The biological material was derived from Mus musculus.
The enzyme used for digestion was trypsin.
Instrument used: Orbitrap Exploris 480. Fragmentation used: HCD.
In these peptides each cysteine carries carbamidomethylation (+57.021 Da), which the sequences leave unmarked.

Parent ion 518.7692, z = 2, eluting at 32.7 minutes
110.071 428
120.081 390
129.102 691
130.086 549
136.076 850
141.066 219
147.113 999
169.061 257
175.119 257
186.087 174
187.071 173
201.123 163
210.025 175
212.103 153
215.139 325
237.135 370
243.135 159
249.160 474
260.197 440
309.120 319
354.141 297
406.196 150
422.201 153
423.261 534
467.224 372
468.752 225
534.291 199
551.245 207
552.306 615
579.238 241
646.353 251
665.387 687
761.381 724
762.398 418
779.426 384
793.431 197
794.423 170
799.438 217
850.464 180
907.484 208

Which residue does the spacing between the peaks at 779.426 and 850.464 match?
A gap of 71.038 fits alanine (A), residue mass 71.037.

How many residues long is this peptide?
A total of 9 residues.

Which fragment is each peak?
147.113 y1, 260.197 y2, 423.261 y3, 552.306 y4, 665.387 y5, 779.426 y6, 850.464 y7, 907.484 y8, 187.071 b2, 129.102 y1-H2O, 130.086 y1-NH3, 534.291 y4-H2O, 762.398 y6-NH3, 169.061 b2-H2O, 354.141 b4-H2O, 467.224 b5-H2O, 186.087 internal-AN, 215.139 internal-LE-CO, 243.135 internal-LE, 406.196 internal-LEY, 136.076 imm(Y)

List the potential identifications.
EGANLEYLK 99%

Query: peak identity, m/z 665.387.
m/z 665.387 is assigned as y5, that is, the last 5 residues (LEYLK), charge 1+.